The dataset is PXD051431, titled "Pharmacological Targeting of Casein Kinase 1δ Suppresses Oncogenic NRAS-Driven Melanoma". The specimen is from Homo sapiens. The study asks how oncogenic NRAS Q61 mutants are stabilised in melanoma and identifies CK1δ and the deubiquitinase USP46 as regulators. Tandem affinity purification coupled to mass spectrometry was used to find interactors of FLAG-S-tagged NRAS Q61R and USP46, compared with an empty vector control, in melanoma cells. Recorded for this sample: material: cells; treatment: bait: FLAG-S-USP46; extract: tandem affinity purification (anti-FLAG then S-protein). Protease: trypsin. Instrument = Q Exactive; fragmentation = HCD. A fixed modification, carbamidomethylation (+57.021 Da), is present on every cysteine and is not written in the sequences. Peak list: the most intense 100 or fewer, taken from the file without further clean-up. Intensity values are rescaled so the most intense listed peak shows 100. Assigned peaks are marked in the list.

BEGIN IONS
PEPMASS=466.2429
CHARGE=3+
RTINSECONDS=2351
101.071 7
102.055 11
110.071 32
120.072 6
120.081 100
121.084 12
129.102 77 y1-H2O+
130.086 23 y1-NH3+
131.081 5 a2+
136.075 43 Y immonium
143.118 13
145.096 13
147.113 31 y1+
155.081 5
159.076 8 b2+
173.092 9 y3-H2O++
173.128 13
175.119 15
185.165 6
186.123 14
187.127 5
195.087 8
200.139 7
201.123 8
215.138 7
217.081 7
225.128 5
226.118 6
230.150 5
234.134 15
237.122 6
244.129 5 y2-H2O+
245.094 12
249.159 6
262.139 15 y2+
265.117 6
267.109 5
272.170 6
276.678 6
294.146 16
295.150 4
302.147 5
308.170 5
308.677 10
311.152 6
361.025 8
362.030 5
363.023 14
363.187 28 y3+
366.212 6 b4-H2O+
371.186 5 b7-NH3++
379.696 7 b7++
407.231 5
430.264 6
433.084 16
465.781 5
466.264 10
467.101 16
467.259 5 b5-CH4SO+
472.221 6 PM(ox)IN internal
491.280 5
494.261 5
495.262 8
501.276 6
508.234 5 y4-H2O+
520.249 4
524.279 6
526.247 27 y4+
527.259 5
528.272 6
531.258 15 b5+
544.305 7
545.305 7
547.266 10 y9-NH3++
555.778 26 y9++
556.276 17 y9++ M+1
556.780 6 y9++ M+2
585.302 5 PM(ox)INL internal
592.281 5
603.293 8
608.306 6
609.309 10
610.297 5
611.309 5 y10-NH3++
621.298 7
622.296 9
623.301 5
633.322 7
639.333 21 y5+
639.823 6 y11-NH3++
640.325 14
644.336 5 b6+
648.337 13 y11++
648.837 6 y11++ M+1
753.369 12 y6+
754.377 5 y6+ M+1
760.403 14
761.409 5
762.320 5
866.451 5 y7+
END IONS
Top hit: TGKPM(ox)INLYTDK (near certain)
Mods: oxidation on M5
Monoisotopic mass: 1395.7068 Da
Error: +0.0 ppm
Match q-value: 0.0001
Protein: TATA-binding protein-associated factor 2N (TAF15, Q92804)
Residues: 266-277
Residues the ladder does not order: P4-M5